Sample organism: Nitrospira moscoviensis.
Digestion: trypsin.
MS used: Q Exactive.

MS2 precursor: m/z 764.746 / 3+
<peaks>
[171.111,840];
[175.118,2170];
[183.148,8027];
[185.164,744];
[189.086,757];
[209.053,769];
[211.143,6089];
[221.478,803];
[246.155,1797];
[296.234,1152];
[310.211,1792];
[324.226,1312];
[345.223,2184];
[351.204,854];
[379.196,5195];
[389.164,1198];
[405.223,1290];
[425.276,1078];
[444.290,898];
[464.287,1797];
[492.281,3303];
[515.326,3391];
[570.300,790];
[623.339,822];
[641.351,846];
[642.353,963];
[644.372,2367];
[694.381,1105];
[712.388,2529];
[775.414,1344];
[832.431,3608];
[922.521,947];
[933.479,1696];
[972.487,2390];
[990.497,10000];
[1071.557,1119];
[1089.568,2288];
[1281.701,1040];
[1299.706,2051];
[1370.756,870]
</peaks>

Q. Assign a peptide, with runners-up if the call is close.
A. [-17.0265]-QAVPLITSEAPLVGTGMEAVVAR
Estimated confidence: very high
Runners-up: n/a

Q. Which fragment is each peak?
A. {"171.111": "internal AV", "175.118": "y1+", "183.148": "internal PL-CO", "189.086": "internal TS", "211.143": "internal PL", "246.155": "y2+", "310.211": "internal VPL", "324.226": "internal PLI", "345.223": "y3+", "351.204": "a4+", "379.196": "b4+", "389.164": "internal TSEA", "425.276": "internal PLIT", "444.290": "y4+", "464.287": "a5+", "492.281": "b5+", "515.326": "y5+", "641.351": "y13-H2O++", "644.372": "y6+", "775.414": "y7+", "832.431": "y8+", "933.479": "y9+", "972.487": "y10-H2O+", "990.497": "y10+", "1071.557": "y11-H2O+", "1089.568": "y11+", "1281.701": "y13-H2O+", "1299.706": "y13+", "1370.756": "y14+"}

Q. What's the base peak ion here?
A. The m/z 990.497 peak is y10+, meaning the last 10 residues (GTGMEAVVAR), charge 1+.

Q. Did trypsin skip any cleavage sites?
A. Zero.

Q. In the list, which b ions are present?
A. b4 and b5.

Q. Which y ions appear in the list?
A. y1, y2, y3, y4, y5, y6, y7, y8, y9, y10, y11, y13 and y14.